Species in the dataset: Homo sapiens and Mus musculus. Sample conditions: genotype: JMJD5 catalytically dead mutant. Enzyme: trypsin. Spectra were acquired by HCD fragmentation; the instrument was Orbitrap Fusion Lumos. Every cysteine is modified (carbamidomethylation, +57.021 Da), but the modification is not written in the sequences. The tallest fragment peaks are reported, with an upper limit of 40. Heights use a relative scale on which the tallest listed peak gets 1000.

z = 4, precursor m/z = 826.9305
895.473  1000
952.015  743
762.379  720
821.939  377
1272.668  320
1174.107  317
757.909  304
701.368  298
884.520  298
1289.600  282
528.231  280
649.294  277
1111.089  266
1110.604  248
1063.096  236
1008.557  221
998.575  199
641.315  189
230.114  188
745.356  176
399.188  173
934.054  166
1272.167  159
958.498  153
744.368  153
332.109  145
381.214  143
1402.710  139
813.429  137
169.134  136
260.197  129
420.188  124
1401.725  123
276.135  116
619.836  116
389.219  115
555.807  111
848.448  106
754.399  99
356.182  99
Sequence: TQYQQLPVSDEILFQIYQPREPLHFSK - very strong
Mods: none
Formula: C153H230N38O44
Monoisotopic mass: 3303.6928 Da
Mass error: +0.0 ppm
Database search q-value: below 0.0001
Source protein: Breast cancer type 2 susceptibility protein (BRCA2, P51587)
Precursor neutral mass: 3303.693 Da
Peak labels: 895.473 y14 2+, 952.015 y15 2+, 762.379 b6, 821.939 y13 2+, 1272.668 y21 2+ M+1, 1174.107 y19 2+, 757.909 y12 2+, 701.368 y11 2+, 1289.600 b11, 528.231 internal PVSDE, 649.294 b5, 1110.604 y9, 1008.557 y16 2+, 641.315 internal PVSDEI, 230.114 b2, 745.356 b6-NH3, 399.188 internal PVSD, 1272.167 y21 2+, 958.498 b8, 744.368 b6-H2O, 332.109 internal SDE, 381.214 y3, 813.429 y13-NH3 2+, 420.188 internal QYQ, 1401.725 y11, 276.135 internal FQ, 619.836 y10 2+, 389.219 internal LFQ, 555.807 y9 2+, 848.448 y21 3+